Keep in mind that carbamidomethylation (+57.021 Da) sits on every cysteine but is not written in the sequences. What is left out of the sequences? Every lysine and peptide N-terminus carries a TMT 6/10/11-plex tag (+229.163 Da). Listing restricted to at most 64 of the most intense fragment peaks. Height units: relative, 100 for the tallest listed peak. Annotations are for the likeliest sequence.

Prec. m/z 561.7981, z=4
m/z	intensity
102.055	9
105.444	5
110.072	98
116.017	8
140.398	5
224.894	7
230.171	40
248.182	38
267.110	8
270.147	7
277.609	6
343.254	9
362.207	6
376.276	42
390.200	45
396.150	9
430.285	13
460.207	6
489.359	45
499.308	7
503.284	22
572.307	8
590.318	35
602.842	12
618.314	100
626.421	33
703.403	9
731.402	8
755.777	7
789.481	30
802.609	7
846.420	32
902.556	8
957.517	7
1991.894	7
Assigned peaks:
imm E 102.055
imm H 110.072
tag ion 230.171
int EH 267.110
a1 362.207
y1 376.276
b1 390.200
int EEH 396.150
y2 489.359
b2 503.284
a3 590.318
b3 618.314
y3 626.421
a4 703.403
b4 731.402
y4 789.481
b5 846.420
y5 902.556
Peptide candidates: {"CIDLDTEEHIYHLK": "99%"}
Calculated monoisotopic mass: 2243.1662 Da | Precursor mass error: -1.3 ppm | Matched intensity: 79% | Backbone bonds with an ion: 10 of 13 | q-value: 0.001 | From protein: Oxysterol-binding protein-related protein 3 (OSBPL3, Q9H4L5) | Position in protein: 114-127 | Organism: Homo sapiens | Observed mass: 2243.163 Da

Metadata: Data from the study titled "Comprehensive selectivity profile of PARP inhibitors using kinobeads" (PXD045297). The sample is from Homo sapiens. The digesting enzyme was trypsin.